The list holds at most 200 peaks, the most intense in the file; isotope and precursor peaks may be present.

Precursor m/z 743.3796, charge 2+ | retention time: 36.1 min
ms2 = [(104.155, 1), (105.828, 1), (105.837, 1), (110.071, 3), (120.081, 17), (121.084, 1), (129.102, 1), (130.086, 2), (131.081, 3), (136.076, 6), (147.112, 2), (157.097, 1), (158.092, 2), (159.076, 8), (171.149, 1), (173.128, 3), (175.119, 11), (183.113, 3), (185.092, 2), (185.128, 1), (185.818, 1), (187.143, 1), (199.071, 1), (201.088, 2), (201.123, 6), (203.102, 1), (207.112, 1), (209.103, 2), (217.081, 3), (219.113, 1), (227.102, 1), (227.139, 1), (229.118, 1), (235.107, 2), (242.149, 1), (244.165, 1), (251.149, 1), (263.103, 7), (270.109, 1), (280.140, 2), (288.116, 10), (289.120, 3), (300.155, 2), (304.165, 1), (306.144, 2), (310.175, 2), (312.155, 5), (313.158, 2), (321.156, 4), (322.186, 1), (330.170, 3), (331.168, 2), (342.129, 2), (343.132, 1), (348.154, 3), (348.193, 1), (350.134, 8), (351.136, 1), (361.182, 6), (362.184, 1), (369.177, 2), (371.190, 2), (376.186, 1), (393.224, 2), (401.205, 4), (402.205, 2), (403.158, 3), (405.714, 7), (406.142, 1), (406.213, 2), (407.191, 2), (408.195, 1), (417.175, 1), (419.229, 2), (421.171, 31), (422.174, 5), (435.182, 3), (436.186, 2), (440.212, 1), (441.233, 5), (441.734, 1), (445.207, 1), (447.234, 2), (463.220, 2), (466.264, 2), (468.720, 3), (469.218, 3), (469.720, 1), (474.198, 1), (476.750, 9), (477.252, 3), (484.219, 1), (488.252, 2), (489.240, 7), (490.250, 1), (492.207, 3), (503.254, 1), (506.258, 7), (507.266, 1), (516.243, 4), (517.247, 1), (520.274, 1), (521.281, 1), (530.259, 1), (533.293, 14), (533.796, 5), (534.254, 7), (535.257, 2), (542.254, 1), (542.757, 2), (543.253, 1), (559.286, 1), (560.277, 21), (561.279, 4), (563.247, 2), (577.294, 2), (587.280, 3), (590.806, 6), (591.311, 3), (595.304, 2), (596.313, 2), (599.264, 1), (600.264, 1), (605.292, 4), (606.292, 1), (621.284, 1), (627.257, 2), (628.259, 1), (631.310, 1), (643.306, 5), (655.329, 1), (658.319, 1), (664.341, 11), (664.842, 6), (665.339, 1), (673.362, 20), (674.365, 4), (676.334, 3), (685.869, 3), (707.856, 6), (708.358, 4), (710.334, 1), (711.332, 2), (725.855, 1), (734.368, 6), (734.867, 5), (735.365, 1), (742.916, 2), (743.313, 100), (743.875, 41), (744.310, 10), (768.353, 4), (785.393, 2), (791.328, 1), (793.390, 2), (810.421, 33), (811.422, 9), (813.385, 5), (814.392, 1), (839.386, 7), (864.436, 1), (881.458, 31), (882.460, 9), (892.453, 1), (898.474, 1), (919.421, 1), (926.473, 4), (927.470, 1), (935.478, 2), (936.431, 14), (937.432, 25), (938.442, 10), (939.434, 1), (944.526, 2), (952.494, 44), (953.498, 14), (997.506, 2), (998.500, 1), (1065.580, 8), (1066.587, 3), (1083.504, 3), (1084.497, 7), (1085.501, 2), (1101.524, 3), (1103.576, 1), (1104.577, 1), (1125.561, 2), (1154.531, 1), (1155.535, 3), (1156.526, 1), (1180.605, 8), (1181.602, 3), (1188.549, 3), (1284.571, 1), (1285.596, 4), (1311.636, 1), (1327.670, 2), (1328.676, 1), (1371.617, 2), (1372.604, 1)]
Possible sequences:
1. ASFDIAAHLAQGER (prob. 0.99)
Elemental formula: C64H100N20O21 | Calculated mass: 1484.7372 Da | Precursor mass error: +5.0 ppm | Explained intensity: 55% | Bond coverage: 12 of 13 | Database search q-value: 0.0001 | Observed mass: 1484.745 Da | Residues whose order the peaks leave open: G12-E13
Assignments: 175.119 -> y1; 361.182 -> y3; 489.240 -> y4; 560.277 -> y5; 673.362 -> y6; 810.421 -> y7; 405.714 -> y7²⁺; 881.458 -> y8; 441.233 -> y8²⁺; 952.494 -> y9; 476.750 -> y9²⁺; 1065.580 -> y10; 533.293 -> y10²⁺; 1180.605 -> y11; 590.806 -> y11²⁺; 1327.670 -> y12; 664.341 -> y12²⁺; 707.856 -> y13²⁺; 159.076 -> b2; 306.144 -> b3; 421.171 -> b4; 534.254 -> b5; 605.292 -> b6; 676.334 -> b7; 813.385 -> b8; 926.473 -> b9; 997.506 -> b10; 1125.561 -> b11; 1311.636 -> b13; 158.092 -> y1-NH3; 793.390 -> y7-NH3; 864.436 -> y8-NH3; 655.329 -> y12-H2O²⁺; 403.158 -> b4-H2O; 516.243 -> b5-H2O; 587.280 -> b6-H2O; 658.319 -> b7-H2O; 490.250 -> b10-H2O²⁺; 131.081 -> a2; 506.258 -> a5; 577.294 -> a6; 785.393 -> a8; 898.474 -> a9; 734.368 -> parent-H2O²⁺; 185.128 -> internal IA; 201.123 -> internal DI-CO; 207.112 -> internal SF-CO; 209.103 -> internal AH; 229.118 -> internal DI; 235.107 -> internal SF; 251.149 -> internal HL; 263.103 -> internal FD; 280.140 -> internal AAH; 300.155 -> internal DIA; 322.186 -> internal AHL; 350.134 -> internal SFD; 371.190 -> internal DIAA; 376.186 -> internal FDI; 393.224 -> internal IAAH; 463.220 -> internal SFDI; 110.071 -> H immonium; 120.081 -> F immonium; 121.084 -> F immonium+i; 351.136 -> internal SFD+i; 362.184 -> y3+i; 406.213 -> y7²⁺+i; 422.174 -> b4+i; 441.734 -> y8²⁺+i; 477.252 -> y9²⁺+i; 507.266 -> a5+i; 517.247 -> b5-H2O+i; 533.796 -> y10²⁺+i; 535.257 -> b5+i; 561.279 -> y5+i; 591.311 -> y11²⁺+i; 606.292 -> b6+i; 664.842 -> y12²⁺+i; 665.339 -> y12²⁺+2i; 674.365 -> y6+i; 708.358 -> y13²⁺+i; 734.867 -> parent-H2O²⁺+i; 735.365 -> parent-H2O²⁺+2i; 811.422 -> y7+i; 814.392 -> b8+i; 882.460 -> y8+i; 927.470 -> b9+i; 953.498 -> y9+i; 1066.587 -> y10+i; 1181.602 -> y11+i; 1328.676 -> y12+i

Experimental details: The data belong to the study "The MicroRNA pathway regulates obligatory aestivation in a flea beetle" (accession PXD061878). Organism of origin: Psylliodes chrysocephalus. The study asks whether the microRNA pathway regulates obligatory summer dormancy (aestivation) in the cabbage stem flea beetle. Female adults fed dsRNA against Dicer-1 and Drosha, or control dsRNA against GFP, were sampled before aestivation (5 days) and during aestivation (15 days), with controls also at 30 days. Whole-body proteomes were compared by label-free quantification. Experimental condition: material: whole body, adult females (pool of 4). The sample was digested using trypsin. Instrument and fragmentation method: Q Exactive, HCD.